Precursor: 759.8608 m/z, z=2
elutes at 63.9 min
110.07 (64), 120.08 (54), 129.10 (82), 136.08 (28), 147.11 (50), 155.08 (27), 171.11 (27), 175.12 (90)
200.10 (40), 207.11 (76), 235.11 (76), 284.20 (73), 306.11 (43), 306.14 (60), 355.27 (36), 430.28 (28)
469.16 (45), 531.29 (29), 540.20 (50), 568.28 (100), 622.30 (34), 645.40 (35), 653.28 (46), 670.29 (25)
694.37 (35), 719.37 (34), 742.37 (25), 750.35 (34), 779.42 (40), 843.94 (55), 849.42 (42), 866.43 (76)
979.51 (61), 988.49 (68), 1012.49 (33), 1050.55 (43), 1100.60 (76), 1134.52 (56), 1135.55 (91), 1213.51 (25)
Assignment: DESHALFSSDAIAR
Reliability: high
PTMs: none
Matched intensity: 31%
Bonds covered: 6 of 13
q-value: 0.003
Source protein: alanine transaminase (AXG93_4620s2190, A0A176VX62)
Protein's organism: Marchantia polymorpha
Neutral mass: 1517.707 Da
Residues the ladder does not order: D1-H4, S8-D10, A11-A13
Fragment matches:
175.12  y1
430.28  y4
719.37  y7
866.43  y8
979.51  y9
1050.55  y10
469.16  b4
540.20  b5
653.28  b6
849.42  y8-NH3
110.07  imm. H
120.08  imm. F

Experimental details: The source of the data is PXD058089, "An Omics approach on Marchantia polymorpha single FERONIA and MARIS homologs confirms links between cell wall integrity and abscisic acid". Sample source (organism): Marchantia polymorpha. Sample details: run type: fraction series; material: thallus with rhizoids; pooled conditions: Tak-1, Tak-2, Mpfer-1, Mpmri-1; extract: strong cation exchange fractionation; fraction: SCX fraction 8. The digest was prepared with trypsin. For these measurements the instrument was Q Exactive Plus and fragmentation was done by HCD.